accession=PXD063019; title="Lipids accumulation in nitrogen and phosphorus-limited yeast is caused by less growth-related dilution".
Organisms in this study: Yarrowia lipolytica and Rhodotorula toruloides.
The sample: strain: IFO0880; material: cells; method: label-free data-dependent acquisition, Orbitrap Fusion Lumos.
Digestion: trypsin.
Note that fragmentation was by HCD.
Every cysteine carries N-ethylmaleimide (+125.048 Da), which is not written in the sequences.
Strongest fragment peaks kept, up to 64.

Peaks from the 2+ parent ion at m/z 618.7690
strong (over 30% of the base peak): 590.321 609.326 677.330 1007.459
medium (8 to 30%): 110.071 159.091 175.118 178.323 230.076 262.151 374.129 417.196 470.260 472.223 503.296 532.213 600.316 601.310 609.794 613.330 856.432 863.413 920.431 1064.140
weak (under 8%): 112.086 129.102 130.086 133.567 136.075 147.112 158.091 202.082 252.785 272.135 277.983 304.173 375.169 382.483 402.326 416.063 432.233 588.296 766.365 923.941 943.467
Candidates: {"NDSGWPM[Oxidation]ANTK": "95%"}
Molecular formula: C51H77N15O19S
Neutral mass: 1235.523 Da
Labelled peaks: 677.330 y6, 1007.459 y9, 230.076 b2, 613.330 y6-CH4SO, 920.431 y8, 159.091 W immonium, 863.413 y7, 856.432 y8-CH4SO, 374.129 b4, 129.102 y1-H2O, 202.082 a2, 943.467 y9-CH4SO, 130.086 y1-NH3, 147.112 y1